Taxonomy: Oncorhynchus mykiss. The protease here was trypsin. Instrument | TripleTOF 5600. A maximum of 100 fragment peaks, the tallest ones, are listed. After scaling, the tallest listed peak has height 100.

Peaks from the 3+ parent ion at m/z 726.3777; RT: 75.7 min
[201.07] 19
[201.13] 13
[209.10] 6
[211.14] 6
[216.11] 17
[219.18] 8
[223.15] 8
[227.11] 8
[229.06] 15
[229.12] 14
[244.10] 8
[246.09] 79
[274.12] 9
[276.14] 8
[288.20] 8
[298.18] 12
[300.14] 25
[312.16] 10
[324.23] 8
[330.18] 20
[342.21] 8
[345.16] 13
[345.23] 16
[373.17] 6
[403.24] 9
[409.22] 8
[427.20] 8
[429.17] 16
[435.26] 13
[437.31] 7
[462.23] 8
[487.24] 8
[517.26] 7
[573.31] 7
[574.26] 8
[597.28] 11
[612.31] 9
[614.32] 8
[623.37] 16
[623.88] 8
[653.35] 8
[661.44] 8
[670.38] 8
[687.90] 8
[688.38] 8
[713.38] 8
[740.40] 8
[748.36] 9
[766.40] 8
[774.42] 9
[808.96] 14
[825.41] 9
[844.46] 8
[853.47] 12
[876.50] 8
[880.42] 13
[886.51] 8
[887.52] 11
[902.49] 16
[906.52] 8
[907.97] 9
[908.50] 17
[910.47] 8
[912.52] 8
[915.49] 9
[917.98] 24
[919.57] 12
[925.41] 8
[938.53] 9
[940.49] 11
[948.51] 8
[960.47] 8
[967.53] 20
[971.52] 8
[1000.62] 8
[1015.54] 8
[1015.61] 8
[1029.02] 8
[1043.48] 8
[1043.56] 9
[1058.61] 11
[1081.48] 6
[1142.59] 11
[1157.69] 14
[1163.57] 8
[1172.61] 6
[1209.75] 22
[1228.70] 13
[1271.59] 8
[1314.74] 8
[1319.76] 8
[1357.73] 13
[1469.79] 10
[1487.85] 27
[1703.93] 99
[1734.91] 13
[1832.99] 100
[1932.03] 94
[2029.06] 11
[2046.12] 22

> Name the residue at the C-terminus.
Arginine, symbol R.

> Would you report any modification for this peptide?
No reportable modification.

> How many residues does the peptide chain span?
The peptide is 18 residues long.

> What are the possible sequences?
#1 MNVESEIEAVREELIFLR, 99%

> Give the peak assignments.
229.06 b2-17
229.12 internal VE
246.09 b2
288.20 y2
345.16 b3
623.37 y10^2
661.44 y5
687.90 y11^2
808.96 y13^2
902.49 y7-17
907.97 y15-18^2
1058.61 y8-17
1157.69 y9-17
1228.70 y10-17
1357.73 y11-17
1487.85 y12
1703.93 y14
1832.99 y15
1932.03 y16
2029.06 y17-17
2046.12 y17

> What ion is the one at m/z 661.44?
Ion: y5. m/z: 661.44. Corresponds to the last 5 residues (LIFLR), charge 1+.

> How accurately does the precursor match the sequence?
Theoretical m/z 726.3805; mass error -3.9 ppm.

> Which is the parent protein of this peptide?
IF rod domain-containing protein (krt18b, A0A8C7UKC0), residues 217 to 234; number of other genes with the same peptide: 1.